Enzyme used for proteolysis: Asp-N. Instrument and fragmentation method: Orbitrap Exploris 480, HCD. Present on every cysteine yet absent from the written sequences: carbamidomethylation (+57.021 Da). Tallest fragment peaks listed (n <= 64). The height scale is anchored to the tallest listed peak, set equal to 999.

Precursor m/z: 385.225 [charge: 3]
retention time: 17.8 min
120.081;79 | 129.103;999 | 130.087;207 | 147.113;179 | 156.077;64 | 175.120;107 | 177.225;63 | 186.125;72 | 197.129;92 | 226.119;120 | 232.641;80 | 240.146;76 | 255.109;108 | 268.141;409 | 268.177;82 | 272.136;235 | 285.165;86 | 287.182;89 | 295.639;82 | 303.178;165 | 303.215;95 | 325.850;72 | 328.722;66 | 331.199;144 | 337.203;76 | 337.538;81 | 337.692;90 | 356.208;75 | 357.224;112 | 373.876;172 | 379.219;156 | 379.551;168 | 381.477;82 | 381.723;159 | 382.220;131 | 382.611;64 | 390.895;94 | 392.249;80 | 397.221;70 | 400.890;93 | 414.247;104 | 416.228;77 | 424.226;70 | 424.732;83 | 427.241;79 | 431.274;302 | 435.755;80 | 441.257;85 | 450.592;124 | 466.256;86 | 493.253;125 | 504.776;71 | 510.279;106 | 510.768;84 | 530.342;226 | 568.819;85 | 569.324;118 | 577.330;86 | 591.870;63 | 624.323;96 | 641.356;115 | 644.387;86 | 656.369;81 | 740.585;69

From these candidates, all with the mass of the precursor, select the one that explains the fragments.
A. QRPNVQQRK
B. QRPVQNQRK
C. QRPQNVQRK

Answer: C, QRPQNVQRK. Looking at matched b and y ions, we get 5 for A, 5 for B and 9 for C.

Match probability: 0.99
Peak labels: y1-18 at 129.103 | b2-17 at 268.141 | y3 at 431.274 | y4 at 530.342 | y1-17 at 130.087 | y1 at 147.113 | p-17^3 at 379.551 | p-18^3 at 379.219 | b3 at 382.220 | b4-17 at 493.253 | b4 at 510.279 | y3-17 at 414.247 | b5 at 624.323 | y2 at 303.215 | y5 at 644.387 | b2 at 285.165 | p^2 at 577.330